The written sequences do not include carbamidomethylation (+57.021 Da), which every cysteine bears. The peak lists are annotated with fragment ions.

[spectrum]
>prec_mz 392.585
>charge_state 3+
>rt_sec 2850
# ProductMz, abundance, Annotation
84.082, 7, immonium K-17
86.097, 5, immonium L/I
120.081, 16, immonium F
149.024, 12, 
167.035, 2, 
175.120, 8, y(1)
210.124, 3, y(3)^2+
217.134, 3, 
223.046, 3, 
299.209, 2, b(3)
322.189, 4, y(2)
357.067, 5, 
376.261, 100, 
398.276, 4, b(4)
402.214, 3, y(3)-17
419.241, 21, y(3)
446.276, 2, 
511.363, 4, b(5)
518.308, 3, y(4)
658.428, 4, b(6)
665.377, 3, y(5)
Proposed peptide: KAVVIFVPFR
Probability correct: 0.99
Close rivals: n/a
Formula: C59H94N14O11
Calculated mass: 1174.7226 Da
Share of listed intensity explained: 41%
Cleavages seen: 7 of 9
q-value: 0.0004
Taxon: Dictyostelium discoideum
Observed mass: 1174.733 Da
Residues whose order the peaks leave open: K1-V3

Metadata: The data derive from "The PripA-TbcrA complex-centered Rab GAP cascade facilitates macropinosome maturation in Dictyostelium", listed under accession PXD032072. Biological source: Dictyostelium discoideum. Peptides were produced with trypsin as the protease. Measured on Q Exactive (HCD).